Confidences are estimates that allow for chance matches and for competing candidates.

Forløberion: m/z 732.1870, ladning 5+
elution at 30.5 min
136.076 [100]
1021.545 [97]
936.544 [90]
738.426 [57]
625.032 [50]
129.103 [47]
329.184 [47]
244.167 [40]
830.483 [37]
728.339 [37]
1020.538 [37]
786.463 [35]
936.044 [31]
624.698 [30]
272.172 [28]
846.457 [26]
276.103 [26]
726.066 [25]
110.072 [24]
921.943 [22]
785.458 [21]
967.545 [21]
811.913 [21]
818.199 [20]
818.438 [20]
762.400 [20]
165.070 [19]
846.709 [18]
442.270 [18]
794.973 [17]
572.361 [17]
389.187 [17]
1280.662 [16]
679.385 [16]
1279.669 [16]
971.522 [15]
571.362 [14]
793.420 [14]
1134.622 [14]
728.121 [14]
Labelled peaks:
ion	m/z
imm(Y)	136.076
y13²⁺	738.426
y1-H2O	129.103
y2	244.167
y7	830.483
y14-NH3²⁺	786.463
b2	276.103
imm(H)	110.072
y8	967.545
y14²⁺	794.973
b3	389.187
Peptide candidates:
- M[+15.9949]QLVNEAPSDREPHYATIIPANLIHPLNVYPK | 0.60
Measured neutral mass: 3655.899 Da

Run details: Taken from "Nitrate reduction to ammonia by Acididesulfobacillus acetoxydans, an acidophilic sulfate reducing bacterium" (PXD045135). Sample organism: Acididesulfobacillus acetoxydans. Recorded for this sample: strain: DSM 29876; material: cells; medium: anoxic basal medium with glycerol and yeast extract; time: mid-exponential phase; treatment: nitrate as electron acceptor (20 mM nitrate). The digesting enzyme was trypsin. The spectra come from Orbitrap Exploris 480, and fragmentation was by HCD.